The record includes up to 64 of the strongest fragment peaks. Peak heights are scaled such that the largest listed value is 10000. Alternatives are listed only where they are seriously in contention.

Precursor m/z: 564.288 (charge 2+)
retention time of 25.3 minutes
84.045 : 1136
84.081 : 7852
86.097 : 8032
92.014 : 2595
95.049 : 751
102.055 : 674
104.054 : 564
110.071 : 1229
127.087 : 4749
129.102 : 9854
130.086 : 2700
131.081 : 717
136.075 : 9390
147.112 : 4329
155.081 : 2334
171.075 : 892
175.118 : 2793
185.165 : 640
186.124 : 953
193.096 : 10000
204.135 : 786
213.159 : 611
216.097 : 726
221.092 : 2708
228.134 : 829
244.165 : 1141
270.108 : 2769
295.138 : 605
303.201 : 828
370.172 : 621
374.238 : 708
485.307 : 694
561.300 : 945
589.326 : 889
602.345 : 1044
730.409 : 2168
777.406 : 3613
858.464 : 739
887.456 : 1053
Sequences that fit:
- GPDGAGAAVEGVK	very high
Modifications: none
Molecular formula: C47H78N14O18
Explained intensity: 43%
Cleavages seen: 6 of 12
From protein: Eukaryotic translation initiation factor 2A (PANT1444_LOCUS16556, A0A7S0F6W5)
Residues: 32-44
Species: Phaeocystis antarctica
Ion assignments: imm. E-H2O (84.045); imm. K-NH3 (84.081); imm. E (102.055); a2 (127.087); y1-H2O (129.102); y1-NH3 (130.086); y1 (147.112); b2 (155.081); b3 (270.108); y3 (303.201); y6 (602.345); y8 (730.409); y10 (858.464)

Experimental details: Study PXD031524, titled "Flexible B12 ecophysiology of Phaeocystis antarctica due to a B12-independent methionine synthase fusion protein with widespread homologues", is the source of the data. Sampled organism(s): Phaeocystis antarctica. The peptides come from proteins digested with trypsin. MS used: Q Exactive.